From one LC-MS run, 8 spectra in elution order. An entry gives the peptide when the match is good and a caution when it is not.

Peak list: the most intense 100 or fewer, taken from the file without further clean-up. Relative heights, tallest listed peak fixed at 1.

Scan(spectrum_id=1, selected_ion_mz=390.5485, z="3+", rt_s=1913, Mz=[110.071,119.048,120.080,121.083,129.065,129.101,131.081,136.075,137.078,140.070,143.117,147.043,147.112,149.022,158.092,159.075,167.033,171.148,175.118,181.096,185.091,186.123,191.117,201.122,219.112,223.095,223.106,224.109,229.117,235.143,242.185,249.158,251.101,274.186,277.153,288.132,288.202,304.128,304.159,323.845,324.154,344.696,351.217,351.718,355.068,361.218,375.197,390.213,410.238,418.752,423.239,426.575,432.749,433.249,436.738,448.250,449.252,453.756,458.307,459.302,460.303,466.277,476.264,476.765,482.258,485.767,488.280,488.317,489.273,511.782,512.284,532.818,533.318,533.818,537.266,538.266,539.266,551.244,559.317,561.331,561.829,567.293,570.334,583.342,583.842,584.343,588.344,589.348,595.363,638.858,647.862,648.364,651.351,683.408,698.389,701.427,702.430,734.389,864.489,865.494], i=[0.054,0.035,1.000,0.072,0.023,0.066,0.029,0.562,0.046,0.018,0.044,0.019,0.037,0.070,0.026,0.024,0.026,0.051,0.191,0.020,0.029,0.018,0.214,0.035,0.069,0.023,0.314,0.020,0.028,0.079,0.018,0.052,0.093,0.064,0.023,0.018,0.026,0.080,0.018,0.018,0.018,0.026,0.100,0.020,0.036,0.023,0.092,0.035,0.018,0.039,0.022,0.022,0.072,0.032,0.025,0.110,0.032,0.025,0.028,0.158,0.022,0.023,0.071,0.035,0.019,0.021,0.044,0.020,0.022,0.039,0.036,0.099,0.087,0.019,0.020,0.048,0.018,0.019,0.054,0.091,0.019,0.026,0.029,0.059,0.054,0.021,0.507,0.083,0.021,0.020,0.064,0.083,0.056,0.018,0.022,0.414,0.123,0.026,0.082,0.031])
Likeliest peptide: FASYIEK[Carbamidomethyl]VR
Confidence in the match: 75%
Close rivals: none
Observed mass: 1168.624 Da
Ion assignments: 120.080 = immonium F, 121.083 = immonium F isotope, 131.081 = internal-AS-CO, 136.075 = immonium Y, 137.078 = immonium Y isotope, 158.092 = y(1)-NH3, 159.075 = internal-AS, 175.118 = y(1), 191.117 = a(2), 219.112 = b(2), 223.106 = internal-SY-CO, 224.109 = internal-SY-CO isotope, 249.158 = internal-YI-CO, 251.101 = internal-SY, 274.186 = y(2), 277.153 = internal-YI, 288.132 = b(3)-H2O, 351.217 = y(5) 2+, 351.718 = y(5) 2+ isotope, 432.749 = y(6) 2+, 433.249 = y(6) 2+ isotope, 459.302 = y(3), 460.303 = y(3) isotope, 476.264 = y(7) 2+, 476.765 = y(7) 2+ isotope, 511.782 = y(8) 2+, 512.284 = y(8) 2+ isotope, 570.334 = y(4)-H2O, 588.344 = y(4), 589.348 = y(4) isotope, 701.427 = y(5), 702.430 = y(5) isotope, 864.489 = y(6), 865.494 = y(6) isotope

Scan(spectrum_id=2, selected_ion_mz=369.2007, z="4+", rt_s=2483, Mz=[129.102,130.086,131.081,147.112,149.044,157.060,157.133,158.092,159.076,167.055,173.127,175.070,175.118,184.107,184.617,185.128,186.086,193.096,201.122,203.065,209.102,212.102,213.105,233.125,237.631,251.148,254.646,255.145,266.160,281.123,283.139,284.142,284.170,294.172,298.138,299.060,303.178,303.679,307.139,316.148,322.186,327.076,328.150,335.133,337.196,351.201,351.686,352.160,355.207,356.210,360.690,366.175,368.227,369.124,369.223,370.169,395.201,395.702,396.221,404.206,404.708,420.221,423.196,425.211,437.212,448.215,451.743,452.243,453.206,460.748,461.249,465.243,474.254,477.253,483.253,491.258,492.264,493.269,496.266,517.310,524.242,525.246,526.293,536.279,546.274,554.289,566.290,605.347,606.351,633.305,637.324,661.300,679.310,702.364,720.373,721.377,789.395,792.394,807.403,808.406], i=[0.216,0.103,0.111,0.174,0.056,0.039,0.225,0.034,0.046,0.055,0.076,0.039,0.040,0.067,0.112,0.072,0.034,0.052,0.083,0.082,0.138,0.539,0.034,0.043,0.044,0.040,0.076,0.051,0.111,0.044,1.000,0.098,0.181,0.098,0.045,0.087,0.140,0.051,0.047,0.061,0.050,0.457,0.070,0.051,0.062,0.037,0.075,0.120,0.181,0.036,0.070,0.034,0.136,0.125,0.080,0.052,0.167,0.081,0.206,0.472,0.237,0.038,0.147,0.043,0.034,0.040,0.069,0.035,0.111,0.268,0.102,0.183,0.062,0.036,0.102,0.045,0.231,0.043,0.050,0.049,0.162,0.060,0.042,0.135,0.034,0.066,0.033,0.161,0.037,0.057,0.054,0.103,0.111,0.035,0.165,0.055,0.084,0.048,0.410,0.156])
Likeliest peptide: PNALSALSDLHAHK
Confidence in the match: 99%
Close rivals: none
Monoisotopic mass: 1472.7736 Da
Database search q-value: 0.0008
Source protein: Hemoglobin subunit alpha (HBA1, P69905)
Observed mass: 1472.774 Da
Ion assignments: 129.102 = y(1)-H2O, 130.086 = y(1)-NH3, 131.081 = internal-SA-CO, 147.112 = y(1), 157.133 = internal-AL-CO, 158.092 = internal-NA-CO, 159.076 = internal-SA, 173.127 = internal-LS-CO, 175.070 = internal-SD-CO, 184.107 = a(2), 185.128 = internal-AL, 186.086 = internal-NA, 201.122 = internal-LS, 203.065 = internal-SD, 209.102 = internal-HA, 212.102 = b(2), 213.105 = b(2) isotope, 251.148 = internal-LH, 266.160 = y(2)-H2O, 283.139 = b(3), 284.142 = b(3) isotope, 284.170 = y(2), 298.138 = internal-LSD-H2O, 303.178 = y(5) 2+, 303.679 = y(5) 2+ isotope, 316.148 = internal-LSD, 322.186 = internal-LHA, 337.196 = y(3)-H2O, 351.686 = y(6)-H2O 2+, 355.207 = y(3), 356.210 = y(3) isotope, 360.690 = y(6) 2+, 366.175 = internal-DLH, 368.227 = a(4), 395.201 = y(7)-H2O 2+, 395.702 = y(7)-H2O 2+ isotope, 396.221 = b(4), 404.206 = y(7) 2+, 404.708 = y(7) 2+ isotope, 437.212 = internal-DLHA, 451.743 = y(8)-H2O 2+, 452.243 = y(8)-H2O 2+ isotope, 453.206 = internal-SDLH, 460.748 = y(8) 2+, 461.249 = y(8) 2+ isotope, 465.243 = b(5)-H2O, 474.254 = y(4)-H2O, 483.253 = b(5), 492.264 = y(4), 493.269 = y(4) isotope, 496.266 = y(9) 2+, 526.293 = a(6), 536.279 = b(6)-H2O, 554.289 = b(6), 605.347 = y(5), 606.351 = y(5) isotope, 702.364 = y(6)-H2O, 720.373 = y(6), 721.377 = y(6) isotope, 789.395 = y(7)-H2O, 807.403 = y(7), 808.406 = y(7) isotope

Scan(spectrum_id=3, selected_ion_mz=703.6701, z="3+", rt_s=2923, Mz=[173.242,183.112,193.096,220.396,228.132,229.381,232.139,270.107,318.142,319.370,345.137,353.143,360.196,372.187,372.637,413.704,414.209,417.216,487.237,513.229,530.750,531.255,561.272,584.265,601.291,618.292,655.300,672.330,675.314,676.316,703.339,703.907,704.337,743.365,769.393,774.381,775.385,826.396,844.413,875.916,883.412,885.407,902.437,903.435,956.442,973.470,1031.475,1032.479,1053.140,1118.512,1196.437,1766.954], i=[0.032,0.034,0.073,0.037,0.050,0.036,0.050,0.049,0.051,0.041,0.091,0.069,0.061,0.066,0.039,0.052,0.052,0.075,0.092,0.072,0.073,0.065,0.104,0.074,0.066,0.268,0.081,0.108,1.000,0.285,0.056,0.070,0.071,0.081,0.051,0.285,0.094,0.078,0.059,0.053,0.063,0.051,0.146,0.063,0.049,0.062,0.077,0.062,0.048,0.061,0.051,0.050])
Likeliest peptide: [Carbamidomethyl]-QTTAAAAATFSEQVGGGSGGAGR
Confidence in the match: 65%
Close rivals: none
Observed mass: 2107.988 Da
Ion assignments: 228.132 = internal-QV, 232.139 = y(2), 270.107 = b(2)-NH3, 345.137 = internal-SEQ, 360.196 = y(4), 417.216 = y(5), 513.229 = b(5)-NH3, 561.272 = y(7), 584.265 = b(6)-NH3, 601.291 = b(6), 618.292 = y(8), 655.300 = b(7)-NH3, 672.330 = b(7), 675.314 = y(9), 676.316 = y(9) isotope, 743.365 = b(8), 774.381 = y(10), 775.385 = y(10) isotope, 826.396 = b(9)-H2O, 844.413 = b(9), 885.407 = y(11)-NH3, 902.437 = y(11), 903.435 = y(11) isotope, 973.470 = b(10)-H2O, 1031.475 = y(12), 1032.479 = y(12) isotope, 1118.512 = y(13)

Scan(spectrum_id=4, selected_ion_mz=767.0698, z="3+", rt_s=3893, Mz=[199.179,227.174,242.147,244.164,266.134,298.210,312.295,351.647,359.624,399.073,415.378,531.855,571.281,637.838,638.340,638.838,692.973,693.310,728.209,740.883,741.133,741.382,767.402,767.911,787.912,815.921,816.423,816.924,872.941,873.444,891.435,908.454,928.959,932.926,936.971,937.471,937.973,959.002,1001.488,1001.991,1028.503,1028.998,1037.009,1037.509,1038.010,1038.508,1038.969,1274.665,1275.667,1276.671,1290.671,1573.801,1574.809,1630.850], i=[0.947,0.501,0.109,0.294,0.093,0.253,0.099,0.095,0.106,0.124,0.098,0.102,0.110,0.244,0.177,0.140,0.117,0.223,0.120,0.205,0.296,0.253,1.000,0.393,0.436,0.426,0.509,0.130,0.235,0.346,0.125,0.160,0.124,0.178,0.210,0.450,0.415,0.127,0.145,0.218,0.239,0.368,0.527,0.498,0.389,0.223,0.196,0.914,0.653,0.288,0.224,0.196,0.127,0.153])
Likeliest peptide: IIAEGANGPTTPEADK[Carbamidomethyl]IFLER
Confidence in the match: 10%
Close rivals: IIAEGANGPTTPEAD[Carbamidomethyl]KIFLER (10%); IIAEGANGPTTPE[Carbamidomethyl]ADKIFLER (10%); IIAEGANGPTTPEADKIFLE[Carbamidomethyl]R (5%)
Localization is not certain.
Observed mass: 2298.188 Da
Ion assignments (best match): 199.179 = a(2), 227.174 = b(2), 298.210 = b(3), 637.838 = y(10) 2+, 638.340 = y(10) 2+ isotope, 638.838 = y(10) 2+ 2nd isotope, 815.921 = y(14) 2+, 816.423 = y(14) 2+ isotope, 816.924 = y(14) 2+ 2nd isotope, 872.941 = y(15) 2+, 873.444 = y(15) 2+ isotope, 908.454 = y(16) 2+, 936.971 = y(17) 2+, 937.471 = y(17) 2+ isotope, 937.973 = y(17) 2+ 2nd isotope, 1001.488 = y(18) 2+, 1001.991 = y(18) 2+ isotope, 1028.503 = y(19)-NH3 2+, 1028.998 = y(19)-NH3 2+ isotope, 1037.009 = y(19) 2+, 1037.509 = y(19) 2+ isotope, 1038.010 = y(19) 2+ 2nd isotope, 1038.508 = y(19) 2+ 3rd isotope, 1274.665 = y(10), 1275.667 = y(10) isotope, 1276.671 = y(10) 2nd isotope, 1573.801 = y(13), 1574.809 = y(13) isotope

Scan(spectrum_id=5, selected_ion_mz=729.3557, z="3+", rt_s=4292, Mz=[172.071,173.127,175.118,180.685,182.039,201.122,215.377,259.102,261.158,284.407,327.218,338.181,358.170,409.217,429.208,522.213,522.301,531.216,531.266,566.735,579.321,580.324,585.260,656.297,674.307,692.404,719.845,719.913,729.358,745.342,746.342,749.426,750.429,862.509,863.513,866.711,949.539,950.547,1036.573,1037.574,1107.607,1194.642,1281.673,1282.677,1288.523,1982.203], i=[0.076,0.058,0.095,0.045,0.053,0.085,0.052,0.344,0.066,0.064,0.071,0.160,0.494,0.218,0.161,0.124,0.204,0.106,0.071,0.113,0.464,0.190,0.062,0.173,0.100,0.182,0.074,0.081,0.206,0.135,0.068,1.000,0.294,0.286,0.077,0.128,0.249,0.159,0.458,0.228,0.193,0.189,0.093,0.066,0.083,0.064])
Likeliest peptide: [Carbamidomethyl]-SNVASSAAC[Carbamidomethyl]SSASSLGLGLAYR
Confidence in the match: 75%
Close rivals: none
Observed mass: 2185.045 Da
Ion assignments: 173.127 = internal-SL-CO, 175.118 = y(1), 201.122 = internal-SL, 259.102 = b(2), 338.181 = y(2), 358.170 = b(3), 409.217 = y(3), 429.208 = b(4), 522.301 = y(4), 579.321 = y(5), 580.324 = y(5) isotope, 585.260 = b(6)-H2O, 656.297 = b(7)-H2O, 674.307 = b(7), 692.404 = y(6), 745.342 = b(8), 746.342 = b(8) isotope, 749.426 = y(7), 750.429 = y(7) isotope, 862.509 = y(8), 863.513 = y(8) isotope, 949.539 = y(9), 950.547 = y(9) isotope, 1036.573 = y(10), 1037.574 = y(10) isotope, 1107.607 = y(11), 1194.642 = y(12), 1281.673 = y(13), 1282.677 = y(13) isotope

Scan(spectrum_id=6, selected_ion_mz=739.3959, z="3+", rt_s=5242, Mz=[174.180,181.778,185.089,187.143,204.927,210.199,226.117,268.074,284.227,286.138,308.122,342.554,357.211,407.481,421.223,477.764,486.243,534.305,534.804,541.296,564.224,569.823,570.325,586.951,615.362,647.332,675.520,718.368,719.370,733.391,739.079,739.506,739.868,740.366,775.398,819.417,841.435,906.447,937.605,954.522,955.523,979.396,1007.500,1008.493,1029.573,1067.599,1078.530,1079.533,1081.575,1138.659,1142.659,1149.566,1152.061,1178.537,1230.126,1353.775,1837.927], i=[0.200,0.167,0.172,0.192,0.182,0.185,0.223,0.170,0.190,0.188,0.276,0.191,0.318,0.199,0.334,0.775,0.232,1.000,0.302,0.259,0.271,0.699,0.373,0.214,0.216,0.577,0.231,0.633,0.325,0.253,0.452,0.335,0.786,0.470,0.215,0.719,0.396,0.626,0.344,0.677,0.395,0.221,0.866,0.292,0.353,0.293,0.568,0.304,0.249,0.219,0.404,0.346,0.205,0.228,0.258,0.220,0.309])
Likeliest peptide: [Carbamidomethyl]-VKDELQALLAATSTAGSQDIK
Confidence in the match: 10%
Close rivals: VK[Carbamidomethyl]DELQALLAATSTAGSQDIK (5%); VKD[Carbamidomethyl]ELQALLAATSTAGSQDIK (5%); VKDE[Carbamidomethyl]LQALLAATSTAGSQDIK (5%)
Localization is not certain.
Observed mass: 2215.166 Da
Ion assignments (best match): 357.211 = y(3)-H2O, 421.223 = b(7) 2+, 477.764 = b(8) 2+, 534.305 = b(9) 2+, 534.804 = b(9) 2+ isotope, 569.823 = b(10) 2+, 570.325 = b(10) 2+ isotope, 647.332 = y(6), 718.368 = y(7), 719.370 = y(7) isotope, 733.391 = p-H2O 3+, 819.417 = y(8), 841.435 = b(7), 906.447 = y(9), 954.522 = b(8), 955.523 = b(8) isotope, 1007.500 = y(10), 1067.599 = b(9), 1078.530 = y(11), 1079.533 = y(11) isotope, 1149.566 = y(12)

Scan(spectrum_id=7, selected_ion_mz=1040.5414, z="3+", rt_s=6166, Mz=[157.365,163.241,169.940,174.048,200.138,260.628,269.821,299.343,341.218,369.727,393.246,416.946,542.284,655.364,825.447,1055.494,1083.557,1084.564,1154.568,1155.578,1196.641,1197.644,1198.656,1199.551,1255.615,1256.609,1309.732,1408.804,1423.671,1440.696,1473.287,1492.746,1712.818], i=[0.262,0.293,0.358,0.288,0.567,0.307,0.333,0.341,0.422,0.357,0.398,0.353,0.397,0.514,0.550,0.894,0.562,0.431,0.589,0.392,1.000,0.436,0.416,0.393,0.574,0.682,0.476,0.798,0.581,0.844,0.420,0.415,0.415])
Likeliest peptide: NIILEEGK[Carbamidomethyl]EILVGDVGQTVDDPYATFVK
Confidence in the match: 10%
Close rivals: NIILEEGKE[Carbamidomethyl]ILVGDVGQTVDDPYATFVK (10%); NIILE[Carbamidomethyl]EGKEILVGDVGQTVDDPYATFVK (10%); NIILEE[Carbamidomethyl]GKEILVGDVGQTVDDPYATFVK (10%)
Localization is not certain.
Observed mass: 3118.602 Da
Ion assignments (best match): 200.138 = a(2), 341.218 = b(3), 393.246 = y(3), 542.284 = b(9) 2+, 655.364 = b(11) 2+, 825.447 = y(7), 1055.494 = y(9), 1083.557 = b(9), 1084.564 = b(9) isotope, 1154.568 = y(10), 1155.578 = y(10) isotope, 1196.641 = b(10), 1197.644 = b(10) isotope, 1198.656 = b(10) 2nd isotope, 1255.615 = y(11), 1256.609 = y(11) isotope, 1309.732 = b(11), 1408.804 = b(12), 1423.671 = y(13)-NH3, 1440.696 = y(13)

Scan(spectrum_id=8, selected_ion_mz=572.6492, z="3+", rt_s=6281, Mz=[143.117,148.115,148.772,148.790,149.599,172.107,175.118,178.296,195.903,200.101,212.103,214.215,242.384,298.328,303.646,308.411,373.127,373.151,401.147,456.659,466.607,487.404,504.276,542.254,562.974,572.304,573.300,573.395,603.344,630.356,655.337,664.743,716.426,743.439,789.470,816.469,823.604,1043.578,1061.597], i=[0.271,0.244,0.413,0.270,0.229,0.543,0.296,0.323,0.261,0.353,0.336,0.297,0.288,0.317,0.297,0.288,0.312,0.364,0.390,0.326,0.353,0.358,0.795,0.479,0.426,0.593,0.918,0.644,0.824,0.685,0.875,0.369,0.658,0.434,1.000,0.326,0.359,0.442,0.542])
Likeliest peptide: [Carbamidomethyl]-AAVENLPTFLVELSR
Confidence in the match: 70%
Close rivals: none
Observed mass: 1714.926 Da
Ion assignments: 172.107 = a(2), 175.118 = y(1), 200.101 = b(2), 504.276 = y(4), 542.254 = b(5), 603.344 = y(5), 655.337 = b(6), 716.426 = y(6), 1043.578 = y(9)-H2O, 1061.597 = y(9)

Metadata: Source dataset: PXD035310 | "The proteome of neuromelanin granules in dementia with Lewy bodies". The sample was sourced from Homo sapiens. Enzyme used for proteolysis: trypsin. How were the spectra acquired? On Orbitrap Fusion Lumos, using HCD.